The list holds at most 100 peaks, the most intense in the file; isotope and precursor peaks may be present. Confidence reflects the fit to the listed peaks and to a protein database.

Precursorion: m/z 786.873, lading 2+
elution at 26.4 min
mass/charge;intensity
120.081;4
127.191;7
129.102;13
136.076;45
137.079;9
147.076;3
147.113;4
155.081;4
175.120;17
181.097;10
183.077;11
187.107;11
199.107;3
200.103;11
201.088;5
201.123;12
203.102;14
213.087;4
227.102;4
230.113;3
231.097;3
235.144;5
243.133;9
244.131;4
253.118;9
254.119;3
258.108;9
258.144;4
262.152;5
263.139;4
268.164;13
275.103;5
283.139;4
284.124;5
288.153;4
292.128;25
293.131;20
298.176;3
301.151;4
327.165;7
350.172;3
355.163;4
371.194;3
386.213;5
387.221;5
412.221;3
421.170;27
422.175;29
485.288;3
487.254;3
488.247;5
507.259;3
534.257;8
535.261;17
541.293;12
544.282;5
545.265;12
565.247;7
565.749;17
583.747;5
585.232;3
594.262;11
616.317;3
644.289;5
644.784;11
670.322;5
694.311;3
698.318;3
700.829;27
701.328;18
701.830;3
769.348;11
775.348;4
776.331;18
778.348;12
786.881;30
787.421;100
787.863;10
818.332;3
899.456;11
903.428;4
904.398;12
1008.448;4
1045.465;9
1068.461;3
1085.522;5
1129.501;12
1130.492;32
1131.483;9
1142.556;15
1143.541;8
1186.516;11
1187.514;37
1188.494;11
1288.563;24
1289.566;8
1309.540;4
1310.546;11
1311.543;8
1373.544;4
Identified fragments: 175.12 y1, 268.16 b3-H2O, 1129.50 y10, 541.29 b6, 778.35 parent-NH3(2+), 187.11 b2, 1186.52 y11, 565.25 y10(2+), 262.15 y2, 544.28 y5, 644.29 y12(2+), 775.35 y7, 903.43 y8, 1068.46 b11-H2O, 487.25 y4
Likeliest peptide: VSVTGPEQC[Carbamidomethyl]AGPQSR [90%]
PTMs: carbamidomethylation on C9; Chemical formula: C63H105N21O24S; Theoretical neutral mass: 1571.7362 Da; Neutral mass: 1571.731 Da

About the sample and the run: Protein cleavage by trypsin. Fragmentation = HCD.